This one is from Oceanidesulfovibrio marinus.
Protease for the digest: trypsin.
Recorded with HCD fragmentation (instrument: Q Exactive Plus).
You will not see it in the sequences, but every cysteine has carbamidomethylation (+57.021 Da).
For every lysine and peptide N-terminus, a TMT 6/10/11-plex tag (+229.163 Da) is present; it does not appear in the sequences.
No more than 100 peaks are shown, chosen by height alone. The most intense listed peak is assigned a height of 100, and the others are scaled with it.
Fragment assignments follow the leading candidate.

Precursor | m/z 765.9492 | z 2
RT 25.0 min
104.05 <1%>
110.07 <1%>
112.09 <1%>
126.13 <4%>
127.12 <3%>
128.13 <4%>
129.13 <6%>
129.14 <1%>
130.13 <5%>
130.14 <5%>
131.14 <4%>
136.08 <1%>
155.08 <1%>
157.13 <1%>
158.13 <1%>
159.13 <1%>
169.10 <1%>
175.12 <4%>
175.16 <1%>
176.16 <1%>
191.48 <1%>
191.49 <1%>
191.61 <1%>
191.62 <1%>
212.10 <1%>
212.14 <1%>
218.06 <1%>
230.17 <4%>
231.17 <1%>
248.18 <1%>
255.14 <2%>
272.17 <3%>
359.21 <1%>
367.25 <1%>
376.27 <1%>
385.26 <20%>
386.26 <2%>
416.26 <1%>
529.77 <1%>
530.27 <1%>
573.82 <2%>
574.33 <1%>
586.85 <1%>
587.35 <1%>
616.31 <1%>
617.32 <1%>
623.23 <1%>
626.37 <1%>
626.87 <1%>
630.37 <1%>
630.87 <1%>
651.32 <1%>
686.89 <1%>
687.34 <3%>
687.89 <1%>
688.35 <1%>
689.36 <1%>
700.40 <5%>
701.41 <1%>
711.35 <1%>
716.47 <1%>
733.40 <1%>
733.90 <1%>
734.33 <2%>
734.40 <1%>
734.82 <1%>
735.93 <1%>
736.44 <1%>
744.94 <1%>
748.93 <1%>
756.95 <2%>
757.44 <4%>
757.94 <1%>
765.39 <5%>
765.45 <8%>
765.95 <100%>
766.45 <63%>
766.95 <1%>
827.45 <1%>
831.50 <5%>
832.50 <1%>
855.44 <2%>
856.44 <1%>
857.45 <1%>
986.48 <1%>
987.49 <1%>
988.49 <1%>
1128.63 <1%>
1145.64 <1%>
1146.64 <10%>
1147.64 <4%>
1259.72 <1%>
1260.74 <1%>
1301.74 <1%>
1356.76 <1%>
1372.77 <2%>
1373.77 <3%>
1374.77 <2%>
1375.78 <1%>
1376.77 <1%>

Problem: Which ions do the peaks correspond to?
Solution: y1 +R = 175.12 | y2 +P = 272.17 | y3 +L = 385.26 | y6 +SLD = 700.40 | y8++ +KD = 586.85 | b1 +E = 359.21 | b2 +K = 716.47 | b3 +D = 831.50 | b6 +SLD = 1146.64 | b6++ = 573.82 | b7 +L = 1259.72 | b7++ = 630.37 | y2-NH3 = 255.14 | y3-H2O = 367.25 | b6-H2O = 1128.63 | parent-H2O++ = 756.95 | parent-NH3++ = 757.44 | parent++ = 765.95 | Imm-R-NH3 = 112.09 | whole tag = 230.17 | tag reporter = 126.13 | tag reporter = 127.12 | tag reporter = 128.13 | tag reporter = 129.13 | tag reporter = 129.14 | tag reporter = 130.13 | tag reporter = 130.14 | tag reporter = 131.14 | whole tag iso1 = 231.17 | y3 iso1 = 386.26 | b6++ iso1 = 574.33 | y8++ iso1 = 587.35 | b7++ iso1 = 630.87 | y6 iso1 = 701.41 | parent-NH3++ iso1 = 757.94 | parent++ iso1 = 766.45 | parent++ iso2 = 766.95 | b3 iso1 = 832.50 | b6 iso1 = 1147.64 | b7 iso1 = 1260.74

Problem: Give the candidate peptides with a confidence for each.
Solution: EKDSLDLPR
Assignment confidence: very strong

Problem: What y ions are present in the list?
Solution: y1, y2, y3, y6 and y8.

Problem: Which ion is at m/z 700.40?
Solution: The peak at m/z 700.40 is assigned to y6, which represents the last 6 residues (SLDLPR), charge 1+.

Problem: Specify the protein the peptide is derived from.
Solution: Hsp20/alpha crystallin family protein (DQK91_13535, A0A6P1ZF78), residues 9 to 17.

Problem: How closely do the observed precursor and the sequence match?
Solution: Calculated m/z 765.9482 implies an error of +1.3 ppm.